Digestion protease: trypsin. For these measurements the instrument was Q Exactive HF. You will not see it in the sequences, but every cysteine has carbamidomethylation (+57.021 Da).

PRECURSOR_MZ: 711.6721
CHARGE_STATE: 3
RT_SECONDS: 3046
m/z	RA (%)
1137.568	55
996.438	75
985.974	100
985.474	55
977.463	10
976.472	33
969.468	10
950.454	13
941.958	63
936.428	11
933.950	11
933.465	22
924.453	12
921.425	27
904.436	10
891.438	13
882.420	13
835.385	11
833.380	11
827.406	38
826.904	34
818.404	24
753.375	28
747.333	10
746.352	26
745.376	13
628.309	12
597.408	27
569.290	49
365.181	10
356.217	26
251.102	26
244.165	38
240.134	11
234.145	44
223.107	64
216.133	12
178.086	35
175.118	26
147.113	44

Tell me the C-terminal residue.
Lysine [K].

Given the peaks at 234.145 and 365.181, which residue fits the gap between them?
The spacing comes out at 131.036. That corresponds to methionine (M), residue mass 131.040.

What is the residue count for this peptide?
Number of residues: 18.

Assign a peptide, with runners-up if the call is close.
YSTEFPRDPASDRFVMSK 0.99

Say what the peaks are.
147.11 is y1, 216.13 is y2-H2O, 223.11 is a2, 234.15 is y2, 251.10 is b2, 365.18 is y3, 569.29 is y10^2, 628.31 is y16^3, 753.38 is y13^2, 818.40 is y14-NH3^2, 826.90 is y14^2, 827.41 is y14^2 M+1, 835.39 is b14^2, 882.42 is y15-H2O^2, 891.44 is y15^2, 941.96 is y16^2, 950.45 is b16^2, 969.47 is y8, 976.47 is y17-H2O^2, 985.47 is y17^2, 985.97 is y17^2 M+1, 996.44 is b8, 1137.57 is y10